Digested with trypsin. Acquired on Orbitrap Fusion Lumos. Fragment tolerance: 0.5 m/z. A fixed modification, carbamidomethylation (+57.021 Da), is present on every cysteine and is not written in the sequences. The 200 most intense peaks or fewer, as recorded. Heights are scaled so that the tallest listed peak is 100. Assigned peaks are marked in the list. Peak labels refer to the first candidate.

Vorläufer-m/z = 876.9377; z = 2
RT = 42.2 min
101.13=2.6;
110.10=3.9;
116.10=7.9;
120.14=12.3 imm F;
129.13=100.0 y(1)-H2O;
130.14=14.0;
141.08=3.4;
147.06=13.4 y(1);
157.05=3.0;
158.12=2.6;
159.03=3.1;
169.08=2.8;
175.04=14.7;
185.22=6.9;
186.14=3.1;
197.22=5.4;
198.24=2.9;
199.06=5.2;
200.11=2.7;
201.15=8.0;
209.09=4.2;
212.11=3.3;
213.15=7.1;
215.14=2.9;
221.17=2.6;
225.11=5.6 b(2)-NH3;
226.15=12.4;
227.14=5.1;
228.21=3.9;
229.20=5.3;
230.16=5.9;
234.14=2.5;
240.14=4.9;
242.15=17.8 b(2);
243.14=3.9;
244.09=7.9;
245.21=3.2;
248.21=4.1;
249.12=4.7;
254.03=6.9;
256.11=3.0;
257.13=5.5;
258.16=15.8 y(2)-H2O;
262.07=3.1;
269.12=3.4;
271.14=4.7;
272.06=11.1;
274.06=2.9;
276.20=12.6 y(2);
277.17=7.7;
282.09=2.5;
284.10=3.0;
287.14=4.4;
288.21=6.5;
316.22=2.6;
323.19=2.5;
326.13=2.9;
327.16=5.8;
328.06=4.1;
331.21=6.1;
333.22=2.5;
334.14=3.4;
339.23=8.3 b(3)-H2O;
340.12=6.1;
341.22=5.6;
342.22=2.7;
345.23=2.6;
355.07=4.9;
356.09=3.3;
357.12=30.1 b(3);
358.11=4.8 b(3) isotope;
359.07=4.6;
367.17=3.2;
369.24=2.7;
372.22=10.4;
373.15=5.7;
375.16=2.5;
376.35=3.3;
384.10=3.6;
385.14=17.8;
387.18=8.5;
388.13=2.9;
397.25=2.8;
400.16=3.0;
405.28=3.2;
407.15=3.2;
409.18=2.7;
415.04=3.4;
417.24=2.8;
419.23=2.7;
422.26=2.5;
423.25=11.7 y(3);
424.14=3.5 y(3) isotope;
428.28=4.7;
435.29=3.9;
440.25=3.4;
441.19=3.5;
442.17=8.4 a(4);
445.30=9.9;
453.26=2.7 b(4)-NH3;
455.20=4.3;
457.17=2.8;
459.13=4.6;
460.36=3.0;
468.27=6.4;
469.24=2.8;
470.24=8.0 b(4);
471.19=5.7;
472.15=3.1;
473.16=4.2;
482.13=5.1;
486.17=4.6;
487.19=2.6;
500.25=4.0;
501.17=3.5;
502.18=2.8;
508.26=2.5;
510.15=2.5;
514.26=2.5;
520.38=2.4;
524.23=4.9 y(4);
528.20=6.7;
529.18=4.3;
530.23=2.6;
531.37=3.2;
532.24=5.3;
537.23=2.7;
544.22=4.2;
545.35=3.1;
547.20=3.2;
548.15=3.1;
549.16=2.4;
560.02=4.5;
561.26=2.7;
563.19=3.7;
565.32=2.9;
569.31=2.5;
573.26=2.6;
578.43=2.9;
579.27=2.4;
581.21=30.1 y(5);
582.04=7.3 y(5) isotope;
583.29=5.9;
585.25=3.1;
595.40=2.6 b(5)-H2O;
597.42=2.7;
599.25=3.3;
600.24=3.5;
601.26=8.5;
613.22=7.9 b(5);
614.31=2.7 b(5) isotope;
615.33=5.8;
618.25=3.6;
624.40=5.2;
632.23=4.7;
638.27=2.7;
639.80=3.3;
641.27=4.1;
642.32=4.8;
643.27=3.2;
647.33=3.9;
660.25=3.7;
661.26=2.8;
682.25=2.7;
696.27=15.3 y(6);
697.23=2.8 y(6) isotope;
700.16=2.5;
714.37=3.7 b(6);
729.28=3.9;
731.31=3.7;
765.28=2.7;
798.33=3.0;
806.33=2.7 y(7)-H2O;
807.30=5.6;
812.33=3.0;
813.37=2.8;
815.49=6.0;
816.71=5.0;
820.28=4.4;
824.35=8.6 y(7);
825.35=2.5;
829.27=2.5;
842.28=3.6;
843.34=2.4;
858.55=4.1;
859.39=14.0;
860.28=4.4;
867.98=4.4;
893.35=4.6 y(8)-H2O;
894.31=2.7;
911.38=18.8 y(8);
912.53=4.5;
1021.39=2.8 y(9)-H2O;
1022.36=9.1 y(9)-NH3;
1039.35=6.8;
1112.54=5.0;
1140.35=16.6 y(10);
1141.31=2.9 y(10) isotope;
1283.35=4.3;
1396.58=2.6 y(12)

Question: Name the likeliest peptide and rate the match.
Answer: LKDLE(me)TQSQDGTFEK
Match probability: 0.90

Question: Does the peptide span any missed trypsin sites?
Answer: n = 1; after K2.

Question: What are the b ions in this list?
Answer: b2, b3, b4, b5 and b6.

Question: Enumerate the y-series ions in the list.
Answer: y1, y2, y3, y4, y5, y6, y7, y8, y10 and y12.

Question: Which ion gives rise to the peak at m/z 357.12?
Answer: The annotation at m/z 357.12 is b(3), which stands for the first 3 residues (LKD), charge 1+.